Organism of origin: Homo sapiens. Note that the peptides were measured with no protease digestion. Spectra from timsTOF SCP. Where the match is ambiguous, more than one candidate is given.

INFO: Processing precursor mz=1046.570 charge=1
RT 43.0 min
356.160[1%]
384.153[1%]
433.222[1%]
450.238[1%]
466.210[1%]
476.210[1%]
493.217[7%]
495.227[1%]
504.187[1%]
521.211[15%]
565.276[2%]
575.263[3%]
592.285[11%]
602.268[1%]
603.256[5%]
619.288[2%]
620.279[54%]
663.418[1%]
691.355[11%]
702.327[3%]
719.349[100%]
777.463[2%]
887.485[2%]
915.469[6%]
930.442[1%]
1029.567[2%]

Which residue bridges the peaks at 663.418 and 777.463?
Peak-to-peak difference 114.045; matches asparagine (N), residue mass 114.043.

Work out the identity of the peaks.
663.418 (y6) | 777.463 (y7) | 384.153 (b4) | 521.211 (b5) | 620.279 (b6) | 719.349 (b7) | 915.469 (b9) | 504.187 (b5-17) | 602.268 (b6-18) | 603.256 (b6-17) | 702.327 (b7-17) | 356.160 (a4) | 493.217 (a5) | 592.285 (a6) | 691.355 (a7) | 887.485 (a9) | 466.210 (int DNHV)

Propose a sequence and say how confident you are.
PGDNHVVPVL
Match confidence: 0.99

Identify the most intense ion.
That's b7 at m/z 719.349, in other words the first 7 residues (PGDNHVV), charge 1+.

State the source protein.
Major vault protein (MVP, Q14764), residues 883 to 892.